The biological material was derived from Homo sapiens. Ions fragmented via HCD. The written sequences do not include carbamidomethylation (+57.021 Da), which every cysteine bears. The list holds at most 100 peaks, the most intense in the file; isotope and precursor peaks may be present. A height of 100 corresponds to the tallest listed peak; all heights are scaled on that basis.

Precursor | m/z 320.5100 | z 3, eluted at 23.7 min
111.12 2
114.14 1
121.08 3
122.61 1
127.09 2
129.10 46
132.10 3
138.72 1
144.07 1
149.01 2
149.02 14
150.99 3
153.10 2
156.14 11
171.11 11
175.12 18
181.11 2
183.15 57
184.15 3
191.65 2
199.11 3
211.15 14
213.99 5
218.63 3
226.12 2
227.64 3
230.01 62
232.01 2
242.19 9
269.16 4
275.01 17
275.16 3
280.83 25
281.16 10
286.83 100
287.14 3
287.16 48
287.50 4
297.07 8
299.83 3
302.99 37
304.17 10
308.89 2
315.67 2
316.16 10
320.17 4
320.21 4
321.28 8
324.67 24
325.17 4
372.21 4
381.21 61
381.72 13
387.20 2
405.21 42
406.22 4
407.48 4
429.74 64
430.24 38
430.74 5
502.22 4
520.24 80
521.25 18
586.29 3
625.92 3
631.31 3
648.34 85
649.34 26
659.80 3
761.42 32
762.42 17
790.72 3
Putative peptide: TPLKDTER
Reliability: 0.90
Calculated monoisotopic mass: 958.5084 Da
Cleavages seen: 7 of 7
Protein: Gasdermin-E (GSDME, O60443)
Residues whose order the peaks leave open: none
Annotated peaks: a2 at 171.11; y1 at 175.12; internal PL-CO at 183.15; internal PL-CO isotope at 184.15; b2 at 199.11; internal PL at 211.15; internal LK at 242.19; b5-H2O++ at 269.16; y7+++ at 286.83; y2-NH3 at 287.14; y7+++ isotope at 287.16; y7+++ 2nd isotope at 287.50; y2 at 304.17; y5-H2O++ at 315.67; y5-NH3++ at 316.16; y5++ at 324.67; y5++ isotope at 325.17; y6-H2O++ at 372.21; y6++ at 381.21; y6++ isotope at 381.72; y3-H2O at 387.20; y3 at 405.21; y3 isotope at 406.22; y7++ at 429.74; y7++ isotope at 430.24; y7++ 2nd isotope at 430.74; y4 at 520.24; y4 isotope at 521.25; y5-NH3 at 631.31; y5 at 648.34; y5 isotope at 649.34; y6 at 761.42; y6 isotope at 762.42